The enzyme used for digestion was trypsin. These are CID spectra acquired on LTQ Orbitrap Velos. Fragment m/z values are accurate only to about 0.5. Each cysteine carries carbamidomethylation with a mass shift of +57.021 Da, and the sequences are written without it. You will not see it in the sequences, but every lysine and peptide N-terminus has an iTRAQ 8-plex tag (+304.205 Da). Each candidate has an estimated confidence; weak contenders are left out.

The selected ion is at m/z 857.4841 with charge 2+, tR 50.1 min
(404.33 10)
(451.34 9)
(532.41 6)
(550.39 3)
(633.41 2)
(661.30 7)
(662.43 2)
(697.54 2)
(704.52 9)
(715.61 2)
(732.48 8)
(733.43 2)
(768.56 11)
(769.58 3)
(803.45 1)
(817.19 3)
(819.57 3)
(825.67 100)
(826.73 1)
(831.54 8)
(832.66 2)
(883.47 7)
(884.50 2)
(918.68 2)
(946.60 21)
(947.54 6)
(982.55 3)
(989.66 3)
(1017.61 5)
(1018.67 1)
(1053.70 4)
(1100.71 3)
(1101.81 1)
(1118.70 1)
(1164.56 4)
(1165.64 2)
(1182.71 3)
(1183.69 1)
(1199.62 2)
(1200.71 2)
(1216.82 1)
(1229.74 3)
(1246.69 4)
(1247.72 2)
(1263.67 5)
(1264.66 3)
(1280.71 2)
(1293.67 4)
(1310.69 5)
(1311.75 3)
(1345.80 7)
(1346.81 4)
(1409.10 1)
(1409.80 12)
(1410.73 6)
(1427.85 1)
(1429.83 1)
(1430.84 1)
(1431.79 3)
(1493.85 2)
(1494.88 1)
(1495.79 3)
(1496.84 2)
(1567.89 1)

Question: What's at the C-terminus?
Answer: K, lysine.

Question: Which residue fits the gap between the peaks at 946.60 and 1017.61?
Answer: Observed 71.01, residue mass 71.04, matched to alanine (A).

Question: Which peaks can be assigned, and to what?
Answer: y1 (451.34) | y2 (550.39) | y4 (768.56) | y5 (883.47) | y6 (982.55) | y7 (1053.70) | y8 (1182.71) | y9 (1310.69) | b1 (404.33) | b3 (661.30) | b4 (732.48) | b5 (831.54) | b6 (946.60) | b7 (1017.61) | b8 (1164.56) | b9 (1263.67) | y9-NH3 (1293.67) | b9-NH3 (1246.69) | a3 (633.41) | a4 (704.52) | a7 (989.66) | b3 M+1 (662.43) | b4 M+1 (733.43) | y4 M+1 (769.58) | b5 M+1 (832.66) | y5 M+1 (884.50) | b6 M+1 (947.54) | b7 M+1 (1018.67) | y8 M+1 (1183.69) | b9-NH3 M+1 (1247.72) | b9 M+1 (1264.66) | y9 M+1 (1311.75)

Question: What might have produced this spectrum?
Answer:
1) VQEAVDAM[+15.9949]VK | very strong

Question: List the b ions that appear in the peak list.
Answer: b1, b3, b4, b5, b6, b7, b8 and b9.

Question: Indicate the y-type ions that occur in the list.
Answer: y1, y2, y4, y5, y6, y7, y8 and y9.